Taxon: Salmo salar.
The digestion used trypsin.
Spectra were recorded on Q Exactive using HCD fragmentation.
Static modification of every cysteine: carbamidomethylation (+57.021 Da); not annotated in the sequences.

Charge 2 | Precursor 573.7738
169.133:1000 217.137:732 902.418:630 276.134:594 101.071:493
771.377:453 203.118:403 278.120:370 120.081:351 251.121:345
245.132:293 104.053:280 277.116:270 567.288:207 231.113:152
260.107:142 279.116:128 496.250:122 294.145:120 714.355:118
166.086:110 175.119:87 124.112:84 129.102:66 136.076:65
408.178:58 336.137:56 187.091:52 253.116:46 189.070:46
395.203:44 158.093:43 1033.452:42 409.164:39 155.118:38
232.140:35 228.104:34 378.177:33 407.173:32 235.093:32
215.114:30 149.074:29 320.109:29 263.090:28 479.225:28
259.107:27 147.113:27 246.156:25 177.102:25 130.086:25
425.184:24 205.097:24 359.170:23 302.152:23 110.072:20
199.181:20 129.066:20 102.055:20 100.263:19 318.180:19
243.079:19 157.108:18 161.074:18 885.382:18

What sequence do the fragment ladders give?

Taking the precursor at m/z 573.7738 with its charge of 2+, we get a neutral mass of 1145.533 Da.

Take water plus a proton (19.018) as the start and read the y series from the C-terminus:
y1 175.119: +156.101 = R
y2 232.140: +57.021 = G
y3 395.203: +163.063 = Y
y4 496.250: +101.047 = T
y5 567.288: +71.038 = A
y6 714.355: +147.067 = F
y7 771.377: +57.022 = G
y8 902.418: +131.041 = M
y9 1033.452: +131.034 = M
From the last y ion to the intact peptide (MH+): 113.09 = L/I

Assigned peptide LMMGFATYGR, theoretical mass 1145.536 Da. The ladders do not distinguish L from I.

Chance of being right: 99%
Assigned peaks: 175.119 [y1], 232.140 [y2], 395.203 [y3], 496.250 [y4], 567.288 [y5], 714.355 [y6], 771.377 [y7], 902.418 [y8], 1033.452 [y9], 245.132 [b2], 157.108 [y1-H2O], 158.093 [y1-NH3], 215.114 [y2-NH3], 378.177 [y3-NH3], 479.225 [y4-NH3], 217.137 [a2], 161.074 [MG-CO internal], 177.102 [GF-CO internal], 189.070 [MG internal], 205.097 [GF internal], 235.093 [MM-CO internal], 263.090 [MM internal], 276.134 [GFA internal], 320.109 [MMG internal], 336.137 [MGF internal], 407.173 [MGFA internal], 104.053 [imm(M)], 120.081 [imm(F)], 136.076 [imm(Y)]